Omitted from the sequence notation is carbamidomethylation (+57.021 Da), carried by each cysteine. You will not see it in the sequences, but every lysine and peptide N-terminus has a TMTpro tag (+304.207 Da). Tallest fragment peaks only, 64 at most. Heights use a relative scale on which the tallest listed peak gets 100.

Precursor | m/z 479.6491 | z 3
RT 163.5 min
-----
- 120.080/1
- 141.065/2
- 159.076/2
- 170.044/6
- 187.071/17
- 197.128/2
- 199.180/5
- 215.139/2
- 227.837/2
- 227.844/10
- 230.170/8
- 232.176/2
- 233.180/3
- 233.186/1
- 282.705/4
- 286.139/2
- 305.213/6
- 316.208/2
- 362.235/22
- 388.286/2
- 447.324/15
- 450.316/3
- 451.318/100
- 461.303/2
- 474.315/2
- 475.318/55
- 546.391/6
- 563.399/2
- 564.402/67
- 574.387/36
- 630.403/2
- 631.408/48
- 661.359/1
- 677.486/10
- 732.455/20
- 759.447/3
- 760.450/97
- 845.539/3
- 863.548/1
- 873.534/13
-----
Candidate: GLVGEIIK
Probability: 0.99
Close rivals: none
Modifications: only the fixed ones
Chemical formula: C54[13C]14H119N11[15N]4O17
Monoisotopic mass: 1435.9259 Da
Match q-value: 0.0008
Residues the ladder does not order: none
Ions assigned:
451.318: y1
564.402: y2
282.705: y2^2+
677.486: y3
863.548: y5
362.235: b1
475.318: b2
574.387: b3
631.408: b4
760.450: b5
873.534: b6
845.539: y5-H2O
447.324: a2
546.391: a3
732.455: a5
159.076: int GE-CO
187.071: int GE
286.139: int VGE
305.213: cleaved tag

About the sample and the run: The sample under study is from Homo sapiens. Protease for the digest: trypsin. The method of fragmentation was HCD.